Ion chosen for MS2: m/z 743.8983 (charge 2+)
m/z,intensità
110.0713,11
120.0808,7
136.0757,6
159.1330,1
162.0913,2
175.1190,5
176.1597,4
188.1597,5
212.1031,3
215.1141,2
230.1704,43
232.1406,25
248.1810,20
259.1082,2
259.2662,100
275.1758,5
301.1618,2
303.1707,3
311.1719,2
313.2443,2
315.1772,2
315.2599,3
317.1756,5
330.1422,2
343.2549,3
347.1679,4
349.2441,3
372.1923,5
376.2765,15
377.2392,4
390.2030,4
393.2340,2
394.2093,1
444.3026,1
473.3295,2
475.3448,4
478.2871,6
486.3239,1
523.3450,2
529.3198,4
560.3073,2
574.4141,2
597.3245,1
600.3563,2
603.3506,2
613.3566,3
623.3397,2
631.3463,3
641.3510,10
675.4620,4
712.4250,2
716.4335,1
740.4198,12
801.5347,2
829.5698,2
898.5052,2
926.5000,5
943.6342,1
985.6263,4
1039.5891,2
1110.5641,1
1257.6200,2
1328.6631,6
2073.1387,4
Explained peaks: 175.1190 is y(1), 232.1406 is y(2), 347.1679 is y(3), 1110.5641 is y(9), 377.2392 is b(1), 478.2871 is b(2), 641.3510 is b(3), 740.4198 is b(4), 926.5000 is b(5), 1039.5891 is b(6), 215.1141 is y(2)-17, 330.1422 is y(3)-17, 623.3397 is b(3)-18, 349.2441 is a(1), 613.3566 is a(3), 712.4250 is a(4), 898.5052 is a(5), 120.0808 is imm. F, 136.0757 is imm. Y, 230.1704 is intact tag
Interpretation: (tmt)-FTYVWLTN(deam)GR
Estimated probability: 0.99
PTMs: a TMT 6/10/11-plex tag on the N-terminus and deamidation on N8
Theoretical neutral mass: 1485.7819 Da
Precursor mass error: +0.1 ppm
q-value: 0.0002
Precursor neutral mass: 1485.782 Da

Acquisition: The sample is from Bacillus subtilis PY79. Conditions of this sample: strain: PY79; material: mature spores; extract: high pH reversed-phase peptide fraction; fraction: 6. The digestion used trypsin. Instrument = Orbitrap Fusion.